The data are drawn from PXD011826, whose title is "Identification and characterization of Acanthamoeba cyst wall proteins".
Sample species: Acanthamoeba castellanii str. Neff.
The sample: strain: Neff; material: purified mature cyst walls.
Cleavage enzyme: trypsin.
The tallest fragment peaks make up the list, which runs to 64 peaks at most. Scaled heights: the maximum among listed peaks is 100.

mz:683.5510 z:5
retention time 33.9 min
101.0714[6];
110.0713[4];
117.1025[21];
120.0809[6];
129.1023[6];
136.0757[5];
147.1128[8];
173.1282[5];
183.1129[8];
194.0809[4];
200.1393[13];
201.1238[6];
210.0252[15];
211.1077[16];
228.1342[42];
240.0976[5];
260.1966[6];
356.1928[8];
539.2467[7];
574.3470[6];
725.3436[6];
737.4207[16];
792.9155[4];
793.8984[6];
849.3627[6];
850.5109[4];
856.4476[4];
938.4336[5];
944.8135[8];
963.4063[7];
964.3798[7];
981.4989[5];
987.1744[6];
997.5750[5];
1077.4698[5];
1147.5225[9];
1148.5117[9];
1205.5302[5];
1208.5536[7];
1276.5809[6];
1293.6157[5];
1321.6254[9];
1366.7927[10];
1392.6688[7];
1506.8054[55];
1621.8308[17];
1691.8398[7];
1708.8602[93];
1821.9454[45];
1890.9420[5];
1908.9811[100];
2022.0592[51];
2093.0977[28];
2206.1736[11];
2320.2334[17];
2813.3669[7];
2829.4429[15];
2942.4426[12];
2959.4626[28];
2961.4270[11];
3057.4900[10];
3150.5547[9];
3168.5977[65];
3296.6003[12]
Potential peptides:
#1 VQQVEC(cam)NVHNLALSLSDTRHDFLYNSLLK	almost certain, 99%
Mods: carbamidomethylation on C6 | Formula: C149H237N43O47S | Backbone bonds with an ion: 18 of 28 | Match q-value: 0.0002 | Protein: HAM1-like N-terminal domain-containing protein (ACA1_113500, L8H497) | Organism: Acanthamoeba castellanii | Stretches of unproven order: V1-Q2, E5-H9, T18-D21, N25-L27
Peak assignments: 147.11 is y1+, 260.20 is y2+, 574.35 is y5+, 737.42 is y6+, 850.51 is y7+, 997.58 is y8+, 1506.81 is y12+, 1621.83 is y13+, 1708.86 is y14+, 1821.95 is y15+, 1908.98 is y16+, 2022.06 is y17+, 2093.10 is y18+, 2206.17 is y19+, 2320.23 is y20+, 2959.46 is y25+, 987.17 is y25+++, 228.13 is b2+, 356.19 is b3+, 1208.55 is b10+, 1321.63 is b11+, 1392.67 is b12+, 129.10 is y1-H2O+, 1691.84 is y14-NH3+, 2813.37 is y24-NH3+, 2942.44 is y25-NH3+, 3168.60 is y27-H2O+, 3296.60 is y28-H2O+, 211.11 is b2-NH3+, 1077.47 is b9-NH3+, 539.25 is b9-NH3++, 200.14 is a2+, 173.13 is LS-CO internal, 183.11 is LS-H2O internal, 201.12 is LS internal, 101.07 is Imm-Q, 110.07 is Imm-H, 120.08 is Imm-F, 136.08 is Imm-Y